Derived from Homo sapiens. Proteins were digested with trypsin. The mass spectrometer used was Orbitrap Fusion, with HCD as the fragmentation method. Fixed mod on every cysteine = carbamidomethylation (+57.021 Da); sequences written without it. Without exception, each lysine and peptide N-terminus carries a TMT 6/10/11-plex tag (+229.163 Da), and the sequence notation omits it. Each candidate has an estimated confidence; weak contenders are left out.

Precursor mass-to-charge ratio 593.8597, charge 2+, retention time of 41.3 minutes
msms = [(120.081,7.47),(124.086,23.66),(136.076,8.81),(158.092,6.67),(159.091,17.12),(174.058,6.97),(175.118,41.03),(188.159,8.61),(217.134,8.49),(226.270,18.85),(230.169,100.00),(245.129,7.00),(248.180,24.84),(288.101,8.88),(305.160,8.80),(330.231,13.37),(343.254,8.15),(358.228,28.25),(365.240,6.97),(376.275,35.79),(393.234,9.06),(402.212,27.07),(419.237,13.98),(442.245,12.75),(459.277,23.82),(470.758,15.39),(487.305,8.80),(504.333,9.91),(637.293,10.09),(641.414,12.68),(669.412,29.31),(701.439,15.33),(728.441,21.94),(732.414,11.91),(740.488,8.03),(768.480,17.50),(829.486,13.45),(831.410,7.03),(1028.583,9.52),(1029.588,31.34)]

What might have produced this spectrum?
QTPIVPFR
Estimated probability: 0.98

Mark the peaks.
175.118 -> y1+ +R; 419.237 -> y3+ +PF; 728.441 -> y6+ +PIV; 829.486 -> y7+ +T; 358.228 -> b1+ +Q; 459.277 -> b2+ +T; 669.412 -> b4+ +PI; 768.480 -> b5+ +V; 158.092 -> y1-NH3+; 305.160 -> y2-NH3+; 402.212 -> y3-NH3+; 442.245 -> b2-NH3+; 330.231 -> a1+; 641.414 -> a4+; 740.488 -> a5+; 120.081 -> imm F; 230.169 -> intact tag

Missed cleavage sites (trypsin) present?
The peptide contains none.